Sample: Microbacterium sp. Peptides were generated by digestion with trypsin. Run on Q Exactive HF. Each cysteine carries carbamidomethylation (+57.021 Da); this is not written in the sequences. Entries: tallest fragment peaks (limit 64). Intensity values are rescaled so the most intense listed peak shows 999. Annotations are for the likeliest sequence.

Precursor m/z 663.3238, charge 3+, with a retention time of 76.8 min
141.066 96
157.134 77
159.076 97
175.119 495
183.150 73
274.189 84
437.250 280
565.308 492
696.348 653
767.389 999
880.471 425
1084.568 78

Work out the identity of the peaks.
  175.119 y1 +R
  274.189 y2 +V
  437.250 y3 +Y
  565.308 y4 +Q
  696.348 y5 +M
  767.389 y6 +A
  880.471 y7 +L
  1084.568 y9 +GF
  159.076 b2 +GT
  141.066 b2-H2O

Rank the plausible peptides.
GTEANVTGSSGFLAMQYVR (confidence 99%)

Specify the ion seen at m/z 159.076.
m/z: 159.076 | Ion: b2 | Description: the first 2 residues (GT), charge 1+

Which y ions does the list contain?
y1, y2, y3, y4, y5, y6, y7 and y9.

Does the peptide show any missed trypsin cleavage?
No missed cleavages.

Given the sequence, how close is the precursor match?
+1.3 ppm, based on a calculated m/z of 663.3229.